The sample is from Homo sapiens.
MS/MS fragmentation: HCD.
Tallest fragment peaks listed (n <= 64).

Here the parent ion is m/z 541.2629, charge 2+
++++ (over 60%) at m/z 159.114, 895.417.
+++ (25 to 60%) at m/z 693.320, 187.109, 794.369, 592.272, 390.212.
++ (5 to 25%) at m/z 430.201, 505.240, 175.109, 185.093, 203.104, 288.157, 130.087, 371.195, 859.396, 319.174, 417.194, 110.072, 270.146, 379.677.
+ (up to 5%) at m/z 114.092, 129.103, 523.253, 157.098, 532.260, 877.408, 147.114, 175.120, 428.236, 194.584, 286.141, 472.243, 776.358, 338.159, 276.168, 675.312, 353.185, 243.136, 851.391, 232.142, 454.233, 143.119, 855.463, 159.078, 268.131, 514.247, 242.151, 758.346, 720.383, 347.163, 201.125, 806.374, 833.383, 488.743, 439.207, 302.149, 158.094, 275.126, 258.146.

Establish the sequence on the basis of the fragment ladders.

Precursor neutral mass is 1080.511 Da (m/z 541.2629, charge state 2+).

With water plus a proton (19.018) as the starting point, the y ladder from the C-terminus reads:
y1 175.120: +156.102 = R
y2 232.142: +57.022 = G
y3 319.174: +87.032 = S
y4 390.212: +71.038 = A
y5 505.240: +115.028 = tentatively D
y6 592.272: +87.032 = S
y7 693.320: +101.048 = T
y8 794.369: +101.049 = T
y9 895.417: +101.048 = T
MH+ minus the last y ion: 186.10 = a gap that could be S + V

b ions: N-terminus first, starting mass one proton (1.007):
b2 187.109: +186.102 = a gap that could be S + V
b3 288.157: +101.048 = T

These singly charged ions give only part of the sequence: [186.102]TTTS[115.028]ASGR.

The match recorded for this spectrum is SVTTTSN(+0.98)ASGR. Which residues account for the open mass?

186.102 Da is SV, whose residues add up to 186.100.
115.028 Da is N(+0.98), whose residues add up to 115.027.
Peptide mass: 1080.505 Da (calculated).

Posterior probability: 99%
Identified fragments:
158.094	y1-NH3
159.078	internal AS
159.114	a2
175.109	internal TT-CO
175.120	y1
185.093	internal TT-H2O
187.109	b2
201.125	internal VT
203.104	internal TT
232.142	y2
270.146	b3-H2O
288.157	b3
302.149	y3-NH3
319.174	y3
338.159	y7-H2O²⁺
347.163	y7²⁺
371.195	b4-H2O
390.212	y4
439.207	y9-H2O²⁺
472.243	b5-H2O
488.743	y10-H2O²⁺
505.240	y5
532.260	precursor-H2O²⁺
592.272	y6
675.312	y7-H2O
693.320	y7
776.358	y8-H2O
794.369	y8
877.408	y9-H2O
895.417	y9